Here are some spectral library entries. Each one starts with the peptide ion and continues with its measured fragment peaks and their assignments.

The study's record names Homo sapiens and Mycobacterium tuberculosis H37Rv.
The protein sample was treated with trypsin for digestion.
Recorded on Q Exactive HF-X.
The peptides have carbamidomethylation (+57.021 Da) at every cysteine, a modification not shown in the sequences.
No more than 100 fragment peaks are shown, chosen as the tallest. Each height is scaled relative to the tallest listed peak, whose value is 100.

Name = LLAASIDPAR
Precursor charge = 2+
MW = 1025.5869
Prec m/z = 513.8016
101.072,27
102.056,25
110.072,45
112.076,13
115.086,17
120.081,56
126.322,13
129.102,63
129.435,16
130.065,15
130.086,22
133.061,14
136.076,62
147.113,33
155.081,21
157.134,20
159.077,16
159.113,15
169.393,13
171.113,28
173.092,26
175.119,98 y1
181.097,14
183.114,18
197.129,22
199.181,96 a2
216.259,19
227.176,50 b2
237.135,20
244.165,42
246.154,16 y2
258.145,14
270.107,16
283.699,16
288.203,20
303.421,17
343.209,80 y3
369.147,17
450.260,16
494.160,15
496.287,15
604.305,17
658.352,27 y6
729.390,28 y7
774.410,25
800.429,100 y8
873.483,19
907.494,15
930.497,23
ID confidence: 0.99

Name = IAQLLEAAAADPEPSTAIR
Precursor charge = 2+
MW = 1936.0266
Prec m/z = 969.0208
100.765,3
101.071,8 immonium Q
113.752,3
113.757,2
129.102,3
136.076,3
142.856,2
153.941,3
157.134,3 a2
169.549,3
175.119,9 y1
185.128,3 b2
195.334,3
200.103,5 int. AQ
215.880,3
227.174,4 int. LL
242.149,4 int. QL
244.165,5
256.956,3
313.187,26 b3
323.336,3
345.229,2
355.234,3 int. QLL
359.476,3
398.276,3 a4
426.270,12 b4
538.287,3
553.690,3
555.312,6
626.351,5
636.386,3
640.362,3
644.375,17 y6
697.388,8
739.433,5 b7
768.426,6
811.472,4
869.312,3
870.468,100 y8
881.511,4 b9
985.497,20 y9
1056.528,17 y10
1085.933,4
1114.198,4
1127.568,20 y11
1198.607,21 y12
1269.643,24 y13
1325.441,3
1338.075,3
1398.690,13 y14
1511.752,8 y15
1625.855,3
1652.993,3
1792.503,3
ID confidence: 0.99

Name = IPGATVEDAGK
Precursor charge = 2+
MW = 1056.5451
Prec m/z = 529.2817
100.759,2
102.055,6 immonium E
110.072,20
112.087,5
115.087,3
120.081,6
120.807,2
123.969,2
127.087,7 int. PG-CO
129.102,27 y1-H2O
130.050,9
130.086,4 y1-NH3
133.061,11
136.076,5
139.918,2
141.102,4
143.118,6
147.076,5
147.113,11 y1
155.082,28 int. PG
158.093,2
171.113,4
173.092,3 int. AT
175.119,16
175.144,4
183.149,9 a2
185.129,4
185.165,4
186.124,3 y2-H2O
198.124,3
204.134,4 y2
211.144,6 b2
213.123,2
213.160,3
215.957,4
217.082,4
225.098,4
225.160,2
226.119,31 int. PGA
229.118,2 int. VE
242.186,3
254.149,2
260.197,2
270.181,12
274.187,4
275.171,18 y3
309.157,3
311.208,10 a4
317.218,8
325.685,3
327.166,4 int. PGAT
339.203,7 b4
341.158,3
355.270,5
358.665,4
359.715,3
386.215,6
390.199,9 y4
399.148,2
408.225,3
424.185,2
426.234,3 int. PGATV
452.549,4
463.732,8 y10-H2O^2
466.200,2
472.204,2
472.738,100 y10^2
473.206,2
485.282,4
500.899,2
501.551,4
512.282,3
519.245,11 y5
521.288,3
555.278,3 int. PGATVE
556.324,3
567.251,2
576.265,2
609.790,3
612.773,2
618.306,10 y6
620.300,14
644.289,4
644.352,2
670.304,8
716.322,4
719.363,28 y7
760.816,5
770.320,3
785.414,3
790.396,13 y8
826.864,3
832.452,4
847.417,48 y9
860.377,3
882.910,2
903.487,5
944.470,19 y10
960.513,7
1022.435,2
ID confidence: 0.99

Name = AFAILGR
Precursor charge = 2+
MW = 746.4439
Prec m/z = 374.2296
103.715,6
107.951,9
111.619,6
113.752,7
117.224,6
120.081,96 immonium F
125.961,8
129.102,9
129.424,7
139.888,7
147.113,8
148.973,6
157.133,10 int. AI-CO
175.119,20 y1
185.129,12 int. AI
187.144,16
191.118,78 a2
194.198,6
201.124,11
205.918,9
219.113,39 b2
232.140,15 y2
262.268,7
285.010,9
286.010,18
288.008,18
290.150,8 b3
291.393,6
328.199,14 y3-NH3
345.225,27 y3
356.070,62
357.065,12
358.068,47
458.308,30 y4
529.345,100 y5
ID confidence: 0.99

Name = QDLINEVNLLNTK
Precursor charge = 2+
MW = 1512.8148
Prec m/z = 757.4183
101.071,13 a1
110.072,8
120.002,6
120.081,16
129.066,6
129.102,14 y1-H2O
130.086,7 y1-NH3
147.113,21 y1
159.076,7
159.092,10
175.119,10
198.087,9
199.180,14
208.309,7
216.098,14 a2
217.695,7
226.082,23 b2-H2O
227.066,7 b2-NH3
228.134,14 int. IN
244.093,65 b2
248.161,13 y2
255.505,6
300.156,7
303.441,8
317.179,7
325.187,9
329.182,9 a3
339.166,19 b3-H2O
340.150,18 b3-NH3
345.177,12 y3-NH3
357.177,69 b3
362.203,33 y3
366.473,6
372.201,7
424.253,10
452.250,10 b4-H2O
453.232,9 b4-NH3
454.730,7
475.288,22 y4
511.289,11
567.277,9 b5-NH3
570.288,9
578.272,7
588.372,11 y5
616.315,7
666.345,7
695.333,7 b6-H2O
696.320,7 b6-NH3
702.414,27 y6
730.641,7
748.408,12 precursor-H2O^2
748.911,16 precursor-H2O^2 isotope
762.872,7
801.486,38 y7
806.272,7
851.513,13
908.442,11 b8-H2O
922.537,11
930.525,21 y8
1017.596,9
1021.524,9 b9-H2O
1027.539,18 y9-NH3
1044.569,100 y9
1084.354,7
1089.593,10
1113.874,9
1157.650,27 y10
1270.736,9 y11
1492.557,7
ID confidence: 0.99

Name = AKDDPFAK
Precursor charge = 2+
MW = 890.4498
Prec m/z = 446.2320
110.071,3
115.087,1
120.081,4 immonium F
129.102,30 y1-H2O
130.086,3 y1-NH3
136.076,1
147.113,4 y1
149.045,9
150.044,2
155.118,1
167.056,19
168.054,6
171.077,2
173.128,2
175.119,6
183.113,2 b2-NH3
189.087,1
200.139,3 b2
201.123,1 y2-NH3
213.124,6
217.082,2
218.150,5 y2
223.063,3
225.043,4
226.043,4
226.119,1
245.128,1
316.165,2
325.988,2
341.018,4
342.018,11
342.995,1
343.997,3
359.028,35
360.029,100
361.026,6
365.216,1 y3
402.201,2 y7-NH3^2
410.713,3 y7^2
430.089,5
430.192,2 b4
460.286,1
462.272,11 y4
546.219,1
561.334,2
577.296,1 y5
649.336,1
674.317,1 b6
676.364,4
692.325,9 y6
791.387,1
ID confidence: 0.99